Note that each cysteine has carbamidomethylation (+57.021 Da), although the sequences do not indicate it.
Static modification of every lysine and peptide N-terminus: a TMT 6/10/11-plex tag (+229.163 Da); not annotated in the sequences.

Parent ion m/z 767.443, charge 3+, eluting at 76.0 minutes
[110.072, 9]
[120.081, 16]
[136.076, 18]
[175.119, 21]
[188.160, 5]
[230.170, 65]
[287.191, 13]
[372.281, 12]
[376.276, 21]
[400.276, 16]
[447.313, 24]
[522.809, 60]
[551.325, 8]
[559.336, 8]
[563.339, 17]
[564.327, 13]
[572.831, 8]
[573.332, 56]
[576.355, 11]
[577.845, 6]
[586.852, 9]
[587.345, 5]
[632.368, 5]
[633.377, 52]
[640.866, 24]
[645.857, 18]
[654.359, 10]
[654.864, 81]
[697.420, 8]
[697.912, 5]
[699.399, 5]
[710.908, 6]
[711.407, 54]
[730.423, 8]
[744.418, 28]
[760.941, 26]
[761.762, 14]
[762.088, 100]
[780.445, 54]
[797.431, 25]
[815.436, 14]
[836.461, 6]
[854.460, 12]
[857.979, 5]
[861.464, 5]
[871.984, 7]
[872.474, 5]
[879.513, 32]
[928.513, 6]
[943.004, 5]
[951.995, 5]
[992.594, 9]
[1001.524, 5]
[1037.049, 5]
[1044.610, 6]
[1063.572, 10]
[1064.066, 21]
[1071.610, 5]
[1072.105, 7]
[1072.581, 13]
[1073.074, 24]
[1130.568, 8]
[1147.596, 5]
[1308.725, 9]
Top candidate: KSPASDTYIVFGEAK
Chance of being right: 0.99
Runners-up: none
Modifications: only the fixed ones; Molecular formula: C97[13C]12H173N20[15N]3O30; Share of listed intensity explained: 54%; Backbone bonds with an ion: 9 of 14; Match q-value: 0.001; Protein: Nascent polypeptide-associated complex subunit alpha (Naca, Q60817); Protein's organism: Mus musculus; Observed mass: 2299.307 Da; Order not shown by the fragments: K1-D6
Peak identities: imm. F 120.08, imm. Y 136.08, whole tag 230.17, y1 376.28, y2 447.31, b6++ 522.81, b7-H2O++ 564.33, b7++ 573.33, y3 576.36, y4 633.38, b8-H2O++ 645.86, b8++ 654.86, b9++ 711.41, b10++ 760.94, parent-NH3+++ 761.76, y5 780.45, y6 879.51, y7 992.59, b6 1044.61, b8 1308.73

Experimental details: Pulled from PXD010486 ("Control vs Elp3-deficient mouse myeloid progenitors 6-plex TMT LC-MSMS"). Biological source: Mus musculus. Proteolytic enzyme: trypsin. The experiment used Q Exactive as its mass spectrometer.